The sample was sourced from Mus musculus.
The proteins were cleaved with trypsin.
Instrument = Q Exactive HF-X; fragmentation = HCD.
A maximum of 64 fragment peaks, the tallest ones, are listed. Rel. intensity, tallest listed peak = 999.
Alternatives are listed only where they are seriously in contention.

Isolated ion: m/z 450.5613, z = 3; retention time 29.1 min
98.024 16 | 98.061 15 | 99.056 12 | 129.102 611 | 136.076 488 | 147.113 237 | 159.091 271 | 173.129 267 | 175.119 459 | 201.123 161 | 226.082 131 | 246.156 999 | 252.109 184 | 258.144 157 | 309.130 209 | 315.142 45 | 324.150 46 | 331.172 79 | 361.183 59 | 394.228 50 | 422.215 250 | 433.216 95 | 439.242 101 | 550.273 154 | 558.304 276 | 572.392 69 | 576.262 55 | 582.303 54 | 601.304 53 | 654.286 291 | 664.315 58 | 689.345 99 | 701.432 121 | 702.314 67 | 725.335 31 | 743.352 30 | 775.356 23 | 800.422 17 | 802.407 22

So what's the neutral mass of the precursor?
Result 1348.662 Da; calc: (m/z − 1.00728) × 3.

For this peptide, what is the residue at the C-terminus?
That is lysine (K).

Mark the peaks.
* 129.102 = y(1)-H2O
* 558.304 = y(4)
* 159.091 = imm W
* 422.215 = b(4)
* 147.113 = y(1)
* 309.130 = b(3)
* 252.109 = b(2)
* 258.144 = y(2)-NH3
* 550.273 = b(5)
* 664.315 = b(6)
* 324.150 = b(6)-NH3++

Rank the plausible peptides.
NHGLQNQPWQK - secure, 99%